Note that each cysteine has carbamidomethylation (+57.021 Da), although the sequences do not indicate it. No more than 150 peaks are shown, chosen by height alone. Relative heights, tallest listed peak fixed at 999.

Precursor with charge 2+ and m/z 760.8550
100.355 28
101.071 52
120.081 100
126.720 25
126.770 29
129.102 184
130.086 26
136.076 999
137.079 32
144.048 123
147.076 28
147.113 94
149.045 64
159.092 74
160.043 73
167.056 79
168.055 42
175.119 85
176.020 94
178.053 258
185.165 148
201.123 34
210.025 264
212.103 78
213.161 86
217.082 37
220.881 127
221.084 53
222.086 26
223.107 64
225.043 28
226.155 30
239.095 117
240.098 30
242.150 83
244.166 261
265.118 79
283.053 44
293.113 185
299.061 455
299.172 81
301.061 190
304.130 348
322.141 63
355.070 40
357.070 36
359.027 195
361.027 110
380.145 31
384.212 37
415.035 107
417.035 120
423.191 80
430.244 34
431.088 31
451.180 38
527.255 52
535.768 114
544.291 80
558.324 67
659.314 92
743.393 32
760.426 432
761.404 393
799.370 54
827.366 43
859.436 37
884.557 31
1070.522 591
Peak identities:
147.113: y1+
244.166: y2+
430.244: y3+
544.291: y5+
659.314: y6+
859.436: y8+
1070.522: y10+
535.768: y10++
322.141: b3+
451.180: b4+
129.102: y1-H2O+
130.086: y1-NH3+
226.155: y2-H2O+
527.255: y5-NH3+
304.130: b3-H2O+
423.191: a4+
380.145: int. SYE
136.076: imm. Y
159.092: imm. W
137.079: imm. Y isotope
Peptide: ASYEPNSIDGGWPK, probability 0.99
Modified residues: none; Elemental formula: C68H97N17O23; Theoretical neutral mass: 1519.6943 Da; Error: +0.7 ppm; Order not shown by the fragments: A1-Y3, P5-N6, S7-I8

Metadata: Proteins were cut into peptides with trypsin. Measured on Orbitrap Fusion. Fragment peaks have been charge-reduced to 1+ wherever their charge could be determined.